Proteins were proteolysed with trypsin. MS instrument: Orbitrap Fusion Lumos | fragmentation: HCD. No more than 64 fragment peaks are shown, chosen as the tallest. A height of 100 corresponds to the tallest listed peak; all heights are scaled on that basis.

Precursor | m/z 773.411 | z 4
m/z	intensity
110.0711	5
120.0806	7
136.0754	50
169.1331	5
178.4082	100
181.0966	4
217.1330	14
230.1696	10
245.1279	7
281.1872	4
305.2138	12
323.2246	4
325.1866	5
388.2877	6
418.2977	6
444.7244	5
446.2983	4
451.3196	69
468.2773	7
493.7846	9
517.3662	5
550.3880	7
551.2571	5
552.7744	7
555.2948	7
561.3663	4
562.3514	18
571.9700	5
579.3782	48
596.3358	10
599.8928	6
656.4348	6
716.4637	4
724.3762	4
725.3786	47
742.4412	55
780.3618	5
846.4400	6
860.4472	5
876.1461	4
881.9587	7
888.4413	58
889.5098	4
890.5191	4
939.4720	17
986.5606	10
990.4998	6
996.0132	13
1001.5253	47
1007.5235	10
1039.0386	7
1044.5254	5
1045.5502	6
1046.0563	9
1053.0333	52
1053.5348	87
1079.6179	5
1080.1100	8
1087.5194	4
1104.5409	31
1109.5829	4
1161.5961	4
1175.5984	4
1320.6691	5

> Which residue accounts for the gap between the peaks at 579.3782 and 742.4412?
The gap is 163.0630, which matches tyrosine (Y), residue mass 163.0633.

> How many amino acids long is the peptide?
Length: 21 residues.

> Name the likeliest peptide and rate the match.
[TMTpro]-YQEYIPVQTGAHADLNPFYQK[TMTpro] [high]

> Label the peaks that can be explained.
b16^2 iso1: 1053.5348
y1: 451.3196
b4: 888.4413
y3: 742.4412
b16^2: 1053.0333
Y immonium: 136.0754
y2: 579.3782
b3: 725.3786
b5: 1001.5253
y2-17: 562.3514
b14^2: 939.4720
internal-PF-28: 217.1330
b15^2: 996.0132
cleaved tag: 305.2138
b2: 596.3358
y5: 986.5606
y16^2 iso1: 1046.0563
y5^2: 493.7846
F immonium: 120.0806
internal-PF: 245.1279
b13^2: 881.9587
b1: 468.2773
y16^2: 1045.5502
b12^2: 846.4400
H immonium: 110.0711
internal-PVQ: 325.1866
b16-17^2: 1044.5254
a4: 860.4472
y4 iso1: 890.5191
y2-18: 561.3663
y4: 889.5098

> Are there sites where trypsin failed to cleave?
No missed cleavages.

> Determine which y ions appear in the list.
y1, y2, y3, y4, y5 and y16.